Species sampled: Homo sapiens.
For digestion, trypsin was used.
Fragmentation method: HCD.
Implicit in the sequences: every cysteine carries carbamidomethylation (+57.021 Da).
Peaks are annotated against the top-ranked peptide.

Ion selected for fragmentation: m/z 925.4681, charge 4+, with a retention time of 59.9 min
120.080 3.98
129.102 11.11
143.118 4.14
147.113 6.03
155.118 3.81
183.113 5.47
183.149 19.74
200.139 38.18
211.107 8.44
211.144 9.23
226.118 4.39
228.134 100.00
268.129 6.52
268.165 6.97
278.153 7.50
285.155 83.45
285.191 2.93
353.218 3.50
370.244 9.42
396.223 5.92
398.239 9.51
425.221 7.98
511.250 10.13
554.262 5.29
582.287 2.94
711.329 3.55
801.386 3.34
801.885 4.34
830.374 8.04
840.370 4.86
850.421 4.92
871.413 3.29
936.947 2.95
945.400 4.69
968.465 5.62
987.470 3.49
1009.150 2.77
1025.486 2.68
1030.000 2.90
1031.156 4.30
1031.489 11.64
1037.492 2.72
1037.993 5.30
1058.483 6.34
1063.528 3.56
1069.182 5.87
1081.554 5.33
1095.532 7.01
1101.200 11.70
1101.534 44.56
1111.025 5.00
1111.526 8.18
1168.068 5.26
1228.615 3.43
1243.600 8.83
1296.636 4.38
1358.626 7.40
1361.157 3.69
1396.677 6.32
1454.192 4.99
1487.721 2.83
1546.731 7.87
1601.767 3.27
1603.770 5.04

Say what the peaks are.
y(1) +K = 147.113; y(2) +M = 278.153; y(3) +F = 425.221; y(4) +E = 554.262; y(6) +FE = 830.374; y(7) +D = 945.400; y(8) +L = 1058.483; y(10) +GK = 1243.600; y(11) +D = 1358.626; y(14)++ +VNK = 850.421; y(18)++ = 1037.492; y(19)++ +F = 1111.025; y(27)+++ = 1031.156; y(29)+++ +PL = 1101.200; b(2) +NL = 228.134; b(3) +G = 285.155; b(4) +I = 398.239; b(23)++ = 1228.615; y(1)-H2O = 129.102; b(2)-NH3 = 211.107; b(3)-NH3 = 268.129; a(2) = 200.139; a(4) = 370.244; internal IP-CO = 183.149; internal IP = 211.144; internal GIP = 268.165; internal PLGQ = 396.223; internal PLGQD = 511.250; internal PLGQDA = 582.287; Imm-F = 120.080; y(27)+++ iso1 = 1031.489; y(18)++ iso1 = 1037.993; y(29)+++ iso1 = 1101.534; y(19)++ iso1 = 1111.526

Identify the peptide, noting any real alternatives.
- NLGIPLGQDAEEKIFTTGDVNKDGKLDFEEFMK	0.99

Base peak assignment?
At m/z 228.134 the ion is b(2), which denotes the first 2 residues (NL), charge 1+.